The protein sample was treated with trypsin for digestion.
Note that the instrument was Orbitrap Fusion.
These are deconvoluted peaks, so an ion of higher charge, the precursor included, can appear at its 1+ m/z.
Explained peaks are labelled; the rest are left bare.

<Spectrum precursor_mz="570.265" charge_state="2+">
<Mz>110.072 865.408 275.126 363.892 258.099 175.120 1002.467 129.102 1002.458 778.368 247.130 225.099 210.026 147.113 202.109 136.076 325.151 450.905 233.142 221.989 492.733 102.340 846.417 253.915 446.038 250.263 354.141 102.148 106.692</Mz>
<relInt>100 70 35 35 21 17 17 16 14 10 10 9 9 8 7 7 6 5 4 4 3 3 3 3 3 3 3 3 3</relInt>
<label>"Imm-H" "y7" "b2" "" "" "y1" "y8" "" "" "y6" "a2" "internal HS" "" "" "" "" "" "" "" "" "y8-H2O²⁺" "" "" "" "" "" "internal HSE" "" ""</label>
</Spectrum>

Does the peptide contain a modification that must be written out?
No modification to report.

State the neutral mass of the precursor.
1138.515 Da, found by subtracting 1.00728 from the m/z and multiplying the difference by 2.

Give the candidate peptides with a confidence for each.
1) HHSETELMR (confidence 95%)

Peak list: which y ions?
y1, y6, y7 and y8.

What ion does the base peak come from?
It is Imm-H at m/z 110.072: the immonium ion of histidine.